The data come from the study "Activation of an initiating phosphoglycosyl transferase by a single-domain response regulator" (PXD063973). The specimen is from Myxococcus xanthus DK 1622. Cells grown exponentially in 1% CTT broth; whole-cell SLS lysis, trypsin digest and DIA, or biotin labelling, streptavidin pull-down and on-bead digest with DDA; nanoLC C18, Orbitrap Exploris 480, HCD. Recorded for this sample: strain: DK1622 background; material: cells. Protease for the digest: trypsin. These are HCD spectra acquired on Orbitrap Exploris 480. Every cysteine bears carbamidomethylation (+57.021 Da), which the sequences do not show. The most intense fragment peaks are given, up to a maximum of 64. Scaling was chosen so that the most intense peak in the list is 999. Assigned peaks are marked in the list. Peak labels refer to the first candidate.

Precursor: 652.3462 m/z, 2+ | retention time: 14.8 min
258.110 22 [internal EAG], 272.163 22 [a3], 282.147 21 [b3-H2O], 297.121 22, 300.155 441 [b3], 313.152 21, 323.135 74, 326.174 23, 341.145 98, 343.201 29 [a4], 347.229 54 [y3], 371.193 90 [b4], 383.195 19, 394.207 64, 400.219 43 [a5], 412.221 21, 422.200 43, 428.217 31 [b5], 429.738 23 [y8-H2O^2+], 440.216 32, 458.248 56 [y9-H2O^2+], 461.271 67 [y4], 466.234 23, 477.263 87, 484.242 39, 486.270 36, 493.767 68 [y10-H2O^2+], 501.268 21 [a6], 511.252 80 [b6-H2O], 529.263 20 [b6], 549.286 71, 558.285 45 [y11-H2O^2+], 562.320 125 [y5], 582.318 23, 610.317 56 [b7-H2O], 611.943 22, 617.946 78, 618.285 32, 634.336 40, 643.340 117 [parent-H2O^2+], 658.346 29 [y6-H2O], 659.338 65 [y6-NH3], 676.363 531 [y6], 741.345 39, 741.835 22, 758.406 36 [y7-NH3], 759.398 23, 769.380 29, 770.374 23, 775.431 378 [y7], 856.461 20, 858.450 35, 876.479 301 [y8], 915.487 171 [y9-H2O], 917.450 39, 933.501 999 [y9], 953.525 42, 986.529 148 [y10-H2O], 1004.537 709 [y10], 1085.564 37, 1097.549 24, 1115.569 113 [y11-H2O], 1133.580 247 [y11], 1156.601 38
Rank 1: GLEAGTVNTNTVK - high
Formula: C54H94N16O21; Error: -0.1 ppm; Cleavages seen: 9 of 12; Species: Myxococcus xanthus; Observed mass: 1302.678 Da